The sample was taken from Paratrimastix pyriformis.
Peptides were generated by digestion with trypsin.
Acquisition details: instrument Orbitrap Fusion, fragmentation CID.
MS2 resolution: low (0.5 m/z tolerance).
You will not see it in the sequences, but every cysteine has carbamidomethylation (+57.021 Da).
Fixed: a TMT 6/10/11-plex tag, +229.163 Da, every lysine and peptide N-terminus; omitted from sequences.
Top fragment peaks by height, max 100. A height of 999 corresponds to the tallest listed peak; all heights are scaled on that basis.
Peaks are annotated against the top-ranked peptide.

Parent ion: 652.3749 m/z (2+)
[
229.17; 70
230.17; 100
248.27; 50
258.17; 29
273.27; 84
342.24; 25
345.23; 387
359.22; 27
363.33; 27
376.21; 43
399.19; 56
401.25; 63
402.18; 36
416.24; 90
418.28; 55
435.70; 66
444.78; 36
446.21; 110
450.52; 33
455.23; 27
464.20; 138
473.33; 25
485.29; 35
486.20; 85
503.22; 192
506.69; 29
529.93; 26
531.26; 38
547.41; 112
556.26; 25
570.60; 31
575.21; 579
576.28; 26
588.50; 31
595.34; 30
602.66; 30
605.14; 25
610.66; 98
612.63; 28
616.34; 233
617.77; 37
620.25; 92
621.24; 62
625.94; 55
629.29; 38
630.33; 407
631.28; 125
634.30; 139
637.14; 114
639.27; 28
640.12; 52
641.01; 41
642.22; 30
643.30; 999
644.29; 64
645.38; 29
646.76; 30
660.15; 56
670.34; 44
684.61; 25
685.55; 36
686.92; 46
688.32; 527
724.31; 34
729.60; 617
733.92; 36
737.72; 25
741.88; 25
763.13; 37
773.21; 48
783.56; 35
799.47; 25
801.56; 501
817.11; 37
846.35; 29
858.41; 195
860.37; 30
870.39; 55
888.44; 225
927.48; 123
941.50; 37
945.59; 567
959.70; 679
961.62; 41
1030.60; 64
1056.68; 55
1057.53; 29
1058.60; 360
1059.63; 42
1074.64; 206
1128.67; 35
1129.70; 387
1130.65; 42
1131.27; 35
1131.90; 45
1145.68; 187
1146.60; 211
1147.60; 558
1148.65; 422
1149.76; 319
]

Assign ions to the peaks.
359.22: y3
416.24: y4
503.22: y5
616.34: y6
729.60: y7
858.41: y8
959.70: y9
345.23: b1
446.21: b2
575.21: b3
688.32: b4
801.56: b5
888.44: b6
945.59: b7
1058.60: b8
1129.70: b9
229.17: y2-NH3
342.24: y3-NH3
485.29: y5-H2O
486.20: y5-NH3
941.50: y9-H2O
670.34: b4-H2O
927.48: b7-H2O
418.28: a2
547.41: a3
643.30: precursor-H2O++
576.28: b3 isotope
1059.63: b8 isotope
1130.65: b9 isotope

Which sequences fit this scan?
  DTELLSGLAR: 99%

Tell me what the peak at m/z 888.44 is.
m/z 888.44 is b6: the first 6 residues (DTELLS), charge 1+.

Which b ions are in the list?
b1, b2, b3, b4, b5, b6, b7, b8 and b9.

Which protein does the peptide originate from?
Uncharacterized protein (PAPYR_1910, A0ABQ8URL2), residues 160 to 169.